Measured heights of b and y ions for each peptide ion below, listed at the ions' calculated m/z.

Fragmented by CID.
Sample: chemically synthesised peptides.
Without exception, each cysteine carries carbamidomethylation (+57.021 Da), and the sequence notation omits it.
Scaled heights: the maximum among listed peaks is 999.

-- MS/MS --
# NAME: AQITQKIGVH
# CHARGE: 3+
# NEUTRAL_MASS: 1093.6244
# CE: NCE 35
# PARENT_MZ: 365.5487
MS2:
156.077; 30 (y1)
200.103; 160 (b2)
277.176; 10 (y5^2+)
312.167; 40 (y3)
313.187; 30 (b3)
335.698; 30 (b6^2+)
341.206; 10 (y6^2+)
392.240; 140 (b7^2+)
425.251; 20 (y4)
448.272; 999 (y8^2+)
512.301; 70 (y9^2+)

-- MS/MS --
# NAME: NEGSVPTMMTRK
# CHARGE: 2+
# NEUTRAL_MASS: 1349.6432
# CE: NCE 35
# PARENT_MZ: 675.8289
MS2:
244.093; 60 (b2)
301.114; 40 (b3)
388.146; 50 (b4)
404.262; 10 (y3)
432.725; 50 (y7^2+)
482.259; 10 (y8^2+)
487.215; 50 (b5)
525.775; 20 (y9^2+)
535.302; 40 (y4)
554.286; 210 (y10^2+)
602.776; 10 (b11^2+)
618.807; 70 (y11^2+)
666.343; 200 (y5)
767.390; 20 (y6)
864.443; 999 (y7)
963.511; 90 (y8)
1050.543; 30 (y9)
1107.565; 100 (y10)
1204.545; 20 (b11)

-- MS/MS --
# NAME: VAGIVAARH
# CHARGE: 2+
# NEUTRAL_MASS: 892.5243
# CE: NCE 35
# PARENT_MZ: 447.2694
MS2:
156.077; 210 (y1)
171.113; 90 (b2)
228.134; 190 (b3)
277.164; 30 (y5^2+)
312.178; 80 (y2)
333.706; 30 (y6^2+)
341.218; 300 (b4)
362.217; 549 (y7^2+)
369.735; 30 (b8^2+)
383.215; 190 (y3)
397.735; 270 (y8^2+)
440.287; 120 (b5)
454.252; 390 (y4)
511.324; 60 (b6)
553.320; 999 (y5)
582.361; 20 (b7)
666.405; 30 (y6)
723.426; 160 (y7)
738.462; 310 (b8)
794.463; 20 (y8)

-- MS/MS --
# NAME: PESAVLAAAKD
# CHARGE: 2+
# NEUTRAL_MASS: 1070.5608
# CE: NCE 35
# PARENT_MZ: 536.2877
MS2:
227.103; 320 (b2)
262.140; 120 (y2)
314.135; 100 (b3)
333.177; 100 (y3)
344.205; 10 (y7^2+)
379.724; 10 (y8^2+)
385.172; 120 (b4)
404.214; 210 (y4)
423.240; 30 (y9^2+)
469.769; 420 (b10^2+)
475.251; 310 (y5)
484.240; 250 (b5)
487.761; 110 (y10^2+)
588.335; 380 (y6)
597.324; 210 (b6)
668.361; 150 (b7)
687.404; 220 (y7)
739.398; 270 (b8)
758.441; 140 (y8)
810.436; 400 (b9)
845.473; 999 (y9)
938.531; 30 (b10)
974.515; 140 (y10)

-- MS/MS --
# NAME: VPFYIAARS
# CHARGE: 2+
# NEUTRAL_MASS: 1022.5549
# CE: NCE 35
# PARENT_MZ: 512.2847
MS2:
197.128; 70 (b2)
262.151; 20 (y2)
333.188; 70 (y3)
344.197; 70 (b3)
404.225; 280 (y4)
414.224; 60 (y7^2+)
459.763; 220 (b8^2+)
462.751; 999 (y8^2+)
517.309; 220 (y5)
620.344; 80 (b5)
680.373; 340 (y6)
691.381; 30 (b6)
762.419; 20 (b7)
827.441; 400 (y7)
924.494; 80 (y8)

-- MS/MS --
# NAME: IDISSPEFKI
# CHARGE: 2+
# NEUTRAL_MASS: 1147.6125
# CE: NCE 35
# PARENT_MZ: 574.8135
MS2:
229.118; 350 (b2)
260.197; 190 (y2)
342.202; 260 (b3)
407.265; 170 (y3)
429.234; 200 (b4)
460.758; 529 (y8^2+)
509.266; 180 (b9^2+)
516.266; 210 (b5)
518.271; 70 (y9^2+)
536.308; 30 (y4)
633.361; 559 (y5)
720.393; 549 (y6)
742.362; 120 (b7)
807.425; 999 (y7)
889.430; 270 (b8)
920.509; 859 (y8)
1017.525; 180 (b9)
1035.536; 170 (y9)

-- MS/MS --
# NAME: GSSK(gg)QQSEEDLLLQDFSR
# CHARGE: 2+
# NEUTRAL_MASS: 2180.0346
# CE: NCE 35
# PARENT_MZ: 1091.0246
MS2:
409.219; 230 (y3)
474.231; 30 (b4)
524.246; 290 (y4)
602.289; 70 (b5)
652.305; 509 (y5)
730.348; 120 (b6)
765.389; 999 (y6)
817.380; 50 (b7)
878.473; 589 (y7)
946.422; 90 (b8)
975.482; 100 (y15^2+)
991.557; 400 (y8)
1018.998; 140 (y16^2+)
1062.514; 20 (y17^2+)
1075.465; 50 (b9)
1106.584; 250 (y9)
1190.492; 180 (b10)
1235.627; 290 (y10)
1303.576; 240 (b11)
1364.669; 190 (y11)
1416.660; 430 (b12)
1451.701; 470 (y12)
1529.744; 330 (b13)
1579.760; 160 (y13)
1657.803; 190 (b14)
1707.818; 120 (y14)
1772.830; 100 (b15)
1919.898; 50 (b16)

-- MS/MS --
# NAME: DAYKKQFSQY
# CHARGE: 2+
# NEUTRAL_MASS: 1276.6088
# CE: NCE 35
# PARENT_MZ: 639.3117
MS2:
187.071; 25 (b2)
303.666; 25 (b5^2+)
310.140; 101 (y2)
350.135; 126 (b3)
367.695; 25 (b6^2+)
397.172; 101 (y3)
400.701; 13 (y6^2+)
441.229; 25 (b7^2+)
464.748; 190 (y7^2+)
478.230; 38 (b4)
484.745; 76 (b8^2+)
544.240; 89 (y4)
546.280; 809 (y8^2+)
548.775; 480 (b9^2+)
581.798; 999 (y9^2+)
606.325; 139 (b5)
672.299; 76 (y5)
734.383; 228 (b6)
800.394; 708 (y6)
881.452; 392 (b7)
928.489; 367 (y7)
968.484; 215 (b8)
1091.552; 89 (y8)
1096.542; 25 (b9)